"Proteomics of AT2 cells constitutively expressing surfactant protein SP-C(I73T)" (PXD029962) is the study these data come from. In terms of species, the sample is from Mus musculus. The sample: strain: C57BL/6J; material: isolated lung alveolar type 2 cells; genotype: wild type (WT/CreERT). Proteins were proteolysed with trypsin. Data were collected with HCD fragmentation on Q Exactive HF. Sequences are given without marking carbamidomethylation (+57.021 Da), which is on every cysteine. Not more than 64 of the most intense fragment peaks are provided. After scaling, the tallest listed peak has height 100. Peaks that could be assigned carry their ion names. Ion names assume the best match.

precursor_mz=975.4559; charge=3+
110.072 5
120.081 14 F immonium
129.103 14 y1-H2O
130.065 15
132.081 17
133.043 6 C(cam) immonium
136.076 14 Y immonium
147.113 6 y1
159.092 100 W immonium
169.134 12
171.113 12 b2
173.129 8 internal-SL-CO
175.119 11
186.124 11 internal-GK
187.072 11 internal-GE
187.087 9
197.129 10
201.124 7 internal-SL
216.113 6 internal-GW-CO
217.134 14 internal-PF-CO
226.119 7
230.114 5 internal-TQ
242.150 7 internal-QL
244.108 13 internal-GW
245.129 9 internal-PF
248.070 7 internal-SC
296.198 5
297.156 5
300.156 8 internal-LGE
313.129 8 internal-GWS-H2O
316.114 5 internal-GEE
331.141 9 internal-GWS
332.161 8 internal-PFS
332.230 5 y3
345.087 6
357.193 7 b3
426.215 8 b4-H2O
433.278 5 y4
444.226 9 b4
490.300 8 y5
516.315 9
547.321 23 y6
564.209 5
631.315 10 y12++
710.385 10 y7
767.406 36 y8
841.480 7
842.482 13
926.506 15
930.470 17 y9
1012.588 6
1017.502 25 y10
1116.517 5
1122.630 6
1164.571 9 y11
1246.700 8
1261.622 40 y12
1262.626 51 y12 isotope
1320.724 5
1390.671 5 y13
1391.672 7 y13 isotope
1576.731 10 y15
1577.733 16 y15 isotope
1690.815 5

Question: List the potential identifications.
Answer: IGWSLDSCSTQLGEEPFSYGYGGTGKK
Conf.: 0.99
Runners-up: none in contention

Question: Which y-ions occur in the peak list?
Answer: y1, y3, y4, y5, y6, y7, y8, y9, y10, y11, y12, y13 and y15.

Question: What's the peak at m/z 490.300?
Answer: The identity of the m/z 490.300 peak is y5: the last 5 residues (GTGKK), charge 1+.

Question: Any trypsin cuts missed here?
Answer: 1 skipped, after K26.